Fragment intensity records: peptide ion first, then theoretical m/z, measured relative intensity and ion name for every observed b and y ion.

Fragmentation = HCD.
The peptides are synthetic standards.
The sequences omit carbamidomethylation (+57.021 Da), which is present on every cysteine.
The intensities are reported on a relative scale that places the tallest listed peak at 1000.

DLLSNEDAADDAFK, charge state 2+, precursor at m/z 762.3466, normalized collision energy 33
mass_to_charge:147.113; rel:120; ion:y1,
mass_to_charge:229.118; rel:1000; ion:b2,
mass_to_charge:294.181; rel:149; ion:y2,
mass_to_charge:342.202; rel:179; ion:b3,
mass_to_charge:365.218; rel:168; ion:y3,
mass_to_charge:429.234; rel:59; ion:b4,
mass_to_charge:480.245; rel:228; ion:y4,
mass_to_charge:491.212; rel:5; ion:y9^2+,
mass_to_charge:543.277; rel:3; ion:b5,
mass_to_charge:548.233; rel:8; ion:y10^2+,
mass_to_charge:591.749; rel:4; ion:y11^2+,
mass_to_charge:595.272; rel:178; ion:y5,
mass_to_charge:648.291; rel:22; ion:y12^2+,
mass_to_charge:666.309; rel:196; ion:y6,
mass_to_charge:672.320; rel:21; ion:b6,
mass_to_charge:737.346; rel:273; ion:y7,
mass_to_charge:787.347; rel:3; ion:b7,
mass_to_charge:852.373; rel:341; ion:y8,
mass_to_charge:981.416; rel:167; ion:y9,
mass_to_charge:1095.459; rel:206; ion:y10,
mass_to_charge:1182.491; rel:511; ion:y11,
mass_to_charge:1295.575; rel:81; ion:y12

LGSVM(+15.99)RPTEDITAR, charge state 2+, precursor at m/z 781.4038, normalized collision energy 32
mass_to_charge:171.113; rel:66; ion:b2,
mass_to_charge:175.119; rel:502; ion:y1,
mass_to_charge:246.156; rel:102; ion:y2,
mass_to_charge:258.145; rel:121; ion:b3,
mass_to_charge:347.204; rel:70; ion:y3,
mass_to_charge:460.288; rel:1000; ion:y4,
mass_to_charge:529.783; rel:68; ion:y9^2+,
mass_to_charge:575.315; rel:83; ion:y5,
mass_to_charge:660.350; rel:43; ion:b6,
mass_to_charge:704.357; rel:56; ion:y6,
mass_to_charge:902.458; rel:426; ion:y8,
mass_to_charge:1102.520; rel:111; ion:b10

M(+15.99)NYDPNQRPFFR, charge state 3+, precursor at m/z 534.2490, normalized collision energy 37
mass_to_charge:175.119; rel:65; ion:y1,
mass_to_charge:262.086; rel:32; ion:b2,
mass_to_charge:283.658; rel:4; ion:y4^2+,
mass_to_charge:322.187; rel:8; ion:y2,
mass_to_charge:361.708; rel:5; ion:y5^2+,
mass_to_charge:425.149; rel:9; ion:b3,
mass_to_charge:425.738; rel:19; ion:y6^2+,
mass_to_charge:469.256; rel:6; ion:y3,
mass_to_charge:482.759; rel:29; ion:y7^2+,
mass_to_charge:531.286; rel:1000; ion:y8^2+,
mass_to_charge:540.176; rel:3; ion:b4,
mass_to_charge:566.309; rel:105; ion:y4,
mass_to_charge:588.799; rel:55; ion:y9^2+,
mass_to_charge:670.331; rel:48; ion:y10^2+,
mass_to_charge:727.352; rel:31; ion:y11^2+,
mass_to_charge:850.468; rel:3; ion:y6,
mass_to_charge:1061.564; rel:2; ion:y8

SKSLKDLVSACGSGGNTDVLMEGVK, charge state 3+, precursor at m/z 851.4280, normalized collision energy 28
mass_to_charge:147.113; rel:402; ion:y1,
mass_to_charge:216.134; rel:439; ion:b2,
mass_to_charge:246.181; rel:111; ion:y2,
mass_to_charge:303.166; rel:97; ion:b3,
mass_to_charge:303.203; rel:508; ion:y3,
mass_to_charge:416.250; rel:233; ion:b4,
mass_to_charge:432.245; rel:364; ion:y4,
mass_to_charge:496.260; rel:93; ion:y9^2+,
mass_to_charge:515.301; rel:226; ion:b10^2+,
mass_to_charge:544.345; rel:128; ion:b5,
mass_to_charge:563.286; rel:655; ion:y5,
mass_to_charge:595.316; rel:258; ion:b11^2+,
mass_to_charge:623.827; rel:136; ion:b12^2+,
mass_to_charge:653.819; rel:108; ion:y13^2+,
mass_to_charge:659.372; rel:190; ion:b6,
mass_to_charge:667.343; rel:351; ion:b13^2+,
mass_to_charge:676.370; rel:768; ion:y6,
mass_to_charge:695.853; rel:165; ion:b14^2+,
mass_to_charge:724.364; rel:224; ion:b15^2+,
mass_to_charge:762.345; rel:670; ion:y15^2+,
mass_to_charge:772.456; rel:253; ion:b7,
mass_to_charge:775.438; rel:402; ion:y7,
mass_to_charge:781.386; rel:471; ion:b16^2+,
mass_to_charge:831.909; rel:176; ion:b17^2+,
mass_to_charge:841.380; rel:143; ion:y17^2+,
mass_to_charge:871.525; rel:794; ion:b8,
mass_to_charge:889.423; rel:226; ion:b18^2+,
mass_to_charge:890.465; rel:635; ion:y8,
mass_to_charge:958.557; rel:310; ion:b9,
mass_to_charge:991.513; rel:785; ion:y9,
mass_to_charge:995.499; rel:209; ion:b20^2+,
mass_to_charge:1029.594; rel:536; ion:b10,
mass_to_charge:1105.556; rel:436; ion:y10,
mass_to_charge:1154.051; rel:191; ion:b23^2+,
mass_to_charge:1162.577; rel:616; ion:y11,
mass_to_charge:1189.625; rel:294; ion:b11,
mass_to_charge:1219.599; rel:1000; ion:y12,
mass_to_charge:1306.631; rel:268; ion:y13,
mass_to_charge:1363.652; rel:657; ion:y14,
mass_to_charge:1523.683; rel:193; ion:y15